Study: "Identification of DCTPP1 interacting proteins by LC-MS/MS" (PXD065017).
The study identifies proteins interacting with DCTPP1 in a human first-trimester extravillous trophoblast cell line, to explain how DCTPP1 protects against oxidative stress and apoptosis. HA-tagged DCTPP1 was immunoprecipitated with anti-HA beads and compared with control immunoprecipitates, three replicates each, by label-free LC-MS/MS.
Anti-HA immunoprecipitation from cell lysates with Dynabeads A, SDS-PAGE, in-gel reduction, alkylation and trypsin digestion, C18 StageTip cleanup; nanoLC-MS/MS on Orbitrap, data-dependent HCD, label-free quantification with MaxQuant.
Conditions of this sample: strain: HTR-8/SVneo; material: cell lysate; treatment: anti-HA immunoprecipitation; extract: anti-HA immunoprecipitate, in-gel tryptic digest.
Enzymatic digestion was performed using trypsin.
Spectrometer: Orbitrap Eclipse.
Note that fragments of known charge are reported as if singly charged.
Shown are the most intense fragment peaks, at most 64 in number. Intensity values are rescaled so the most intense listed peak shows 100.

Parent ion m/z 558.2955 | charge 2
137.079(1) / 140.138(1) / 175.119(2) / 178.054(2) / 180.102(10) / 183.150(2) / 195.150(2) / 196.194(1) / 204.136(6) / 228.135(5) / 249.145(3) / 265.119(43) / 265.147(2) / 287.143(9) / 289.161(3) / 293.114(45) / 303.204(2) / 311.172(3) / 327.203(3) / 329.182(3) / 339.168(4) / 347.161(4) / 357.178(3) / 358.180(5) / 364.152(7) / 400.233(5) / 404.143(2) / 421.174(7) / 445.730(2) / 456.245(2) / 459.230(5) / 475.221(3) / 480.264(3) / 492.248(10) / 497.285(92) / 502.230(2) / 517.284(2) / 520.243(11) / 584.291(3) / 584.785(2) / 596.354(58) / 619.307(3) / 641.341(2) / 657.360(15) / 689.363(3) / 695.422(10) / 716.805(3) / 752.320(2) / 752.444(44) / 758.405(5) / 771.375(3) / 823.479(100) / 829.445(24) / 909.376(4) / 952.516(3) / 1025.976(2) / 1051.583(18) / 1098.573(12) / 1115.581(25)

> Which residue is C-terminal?
Arginine (R)

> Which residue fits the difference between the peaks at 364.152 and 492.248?
The distance between the peaks is 128.096, which fits the residue mass of lysine (K), 128.095.

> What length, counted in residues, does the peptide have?
Residues: 9.

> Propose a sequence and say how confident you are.
YEAKKYASR
Reliability: 0.98

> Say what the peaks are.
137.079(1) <?> / 140.138(1) <?> / 175.119(2) <y1> / 178.054(2) <?> / 180.102(10) <?> / 183.150(2) <?> / 195.150(2) <?> / 196.194(1) <?> / 204.136(6) <?> / 228.135(5) <?> / 249.145(3) <?> / 265.119(43) <a2> / 265.147(2) <?> / 287.143(9) <?> / 289.161(3) <?> / 293.114(45) <b2> / 303.204(2) <?> / 311.172(3) <int(EAK-H2O)> / 327.203(3) <?> / 329.182(3) <int(EAK)> / 339.168(4) <?> / 347.161(4) <?> / 357.178(3) <?> / 358.180(5) <?> / 364.152(7) <b3> / 400.233(5) <?> / 404.143(2) <?> / 421.174(7) <?> / 445.730(2) <?> / 456.245(2) <?> / 459.230(5) <?> / 475.221(3) <b4-NH3> / 480.264(3) <?> / 492.248(10) <b4> / 497.285(92) <?> / 502.230(2) <?> / 517.284(2) <?> / 520.243(11) <?> / 584.291(3) <?> / 584.785(2) <?> / 596.354(58) <?> / 619.307(3) <?> / 641.341(2) <?> / 657.360(15) <?> / 689.363(3) <?> / 695.422(10) <?> / 716.805(3) <?> / 752.320(2) <?> / 752.444(44) <y6> / 758.405(5) <?> / 771.375(3) <?> / 823.479(100) <y7> / 829.445(24) <?> / 909.376(4) <?> / 952.516(3) <y8> / 1025.976(2) <?> / 1051.583(18) <?> / 1098.573(12) <?> / 1115.581(25) <p>

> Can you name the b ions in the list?
b2, b3 and b4.

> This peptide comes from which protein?
Vacuolar protein sorting-associated protein 16 homolog (VPS16, Q9H269), residues 770 to 778.

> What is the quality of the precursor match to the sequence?
Theoretical m/z = 558.2958, thus error = -0.6 ppm.